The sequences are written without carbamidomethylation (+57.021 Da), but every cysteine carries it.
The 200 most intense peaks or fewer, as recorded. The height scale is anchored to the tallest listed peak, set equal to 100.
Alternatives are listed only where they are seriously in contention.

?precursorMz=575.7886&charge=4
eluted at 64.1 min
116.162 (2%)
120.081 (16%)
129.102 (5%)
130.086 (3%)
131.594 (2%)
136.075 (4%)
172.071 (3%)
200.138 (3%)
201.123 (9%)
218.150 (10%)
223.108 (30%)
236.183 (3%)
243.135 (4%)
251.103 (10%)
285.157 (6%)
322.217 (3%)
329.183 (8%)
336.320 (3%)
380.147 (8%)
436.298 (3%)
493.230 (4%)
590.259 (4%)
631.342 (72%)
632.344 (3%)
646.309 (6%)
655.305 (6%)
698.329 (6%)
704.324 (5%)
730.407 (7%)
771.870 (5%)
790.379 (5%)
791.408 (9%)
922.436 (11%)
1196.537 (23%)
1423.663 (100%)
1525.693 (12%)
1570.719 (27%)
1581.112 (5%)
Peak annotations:
- 218.150: y2+
- 631.342: y6+
- 730.407: y7+
- 251.103: b2+
- 380.147: b3+
- 493.230: b4+
- 1196.537: b10+
- 655.305: b11++
- 1423.663: b12+
- 1570.719: b13+
- 129.102: y1-H2O+
- 130.086: y1-NH3+
- 200.138: y2-H2O+
- 201.123: y2-NH3+
- 329.183: y3-H2O+
- 590.259: b10-NH3++
- 646.309: b11-H2O++
- 223.108: a2+
- 172.071: int. GN
- 243.135: int. EL
- 285.157: int. GNI
- 120.081: imm F
- 136.075: imm Y
- 632.344: y6+ 13C
Peptide call: SYELLNHDHSLNFVGNIEAK (90%)
Chemical formula: C102H154N28O33
Calculated mass: 2299.1233 Da
Share of listed intensity explained: 84%
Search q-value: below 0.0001
Taxon: Staphylococcus aureus
Observed mass: 2299.125 Da
Order not fixed by the main ion series: S1-Y2, L5-S10, G15-E18, A19-K20

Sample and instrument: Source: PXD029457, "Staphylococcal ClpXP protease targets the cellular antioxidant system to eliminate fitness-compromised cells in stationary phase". Derived from Staphylococcus aureus. The study asks how Staphylococcus aureus maintains population fitness in stationary phase after growth with excess glucose, proposing that acetate-induced protein damage triggers ClpXP-dependent cell death by degrading antioxidant capacity. Proteomes of a clpP mutant and wild type were compared in stationary phase, with three biological replicates per group. The peptides result from digestion with trypsin. Acquired on Orbitrap Fusion Lumos.